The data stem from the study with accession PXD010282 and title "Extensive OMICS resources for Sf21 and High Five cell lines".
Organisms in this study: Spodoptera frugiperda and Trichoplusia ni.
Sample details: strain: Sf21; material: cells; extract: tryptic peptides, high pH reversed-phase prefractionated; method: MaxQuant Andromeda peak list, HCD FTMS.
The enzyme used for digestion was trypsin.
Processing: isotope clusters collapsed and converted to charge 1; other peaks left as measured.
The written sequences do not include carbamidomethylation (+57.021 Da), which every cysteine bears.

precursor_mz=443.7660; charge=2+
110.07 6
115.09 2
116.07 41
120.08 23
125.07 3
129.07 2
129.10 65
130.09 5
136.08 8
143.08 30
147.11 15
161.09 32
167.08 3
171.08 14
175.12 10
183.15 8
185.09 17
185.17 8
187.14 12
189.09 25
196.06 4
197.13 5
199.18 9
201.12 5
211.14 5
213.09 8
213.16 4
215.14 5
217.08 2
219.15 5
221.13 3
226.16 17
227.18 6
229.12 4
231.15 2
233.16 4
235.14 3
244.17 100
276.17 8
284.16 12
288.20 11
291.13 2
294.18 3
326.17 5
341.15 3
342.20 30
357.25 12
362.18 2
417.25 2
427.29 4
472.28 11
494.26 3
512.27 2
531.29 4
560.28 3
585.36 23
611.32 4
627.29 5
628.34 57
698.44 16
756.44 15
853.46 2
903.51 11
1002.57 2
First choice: STLLDIPK
Reliability: 99%
Close rivals: none in contention
Modified residues: none
Monoisotopic mass: 885.5171 Da
Error: +0.4 ppm
Source protein: Uncharacterized protein LOC118276548 (LOC118276548, A0A9R0DF67)
Protein's organism: Spodoptera frugiperda
Observed mass: 885.517 Da
Order not fixed by the main ion series: S1-T2
Fragment matches: 244.17 y2, 129.10 y1-H2O, 161.09 a2, 342.20 internal-LLD, 189.09 b2, 585.36 y5, 226.16 y2-H2O, 698.44 y6, 147.11 y1, 171.08 b2-H2O, 284.16 b3-H2O, 357.25 y3, 472.28 y4, 326.17 internal-DIP, 130.09 y1-NH3, 512.27 b5-H2O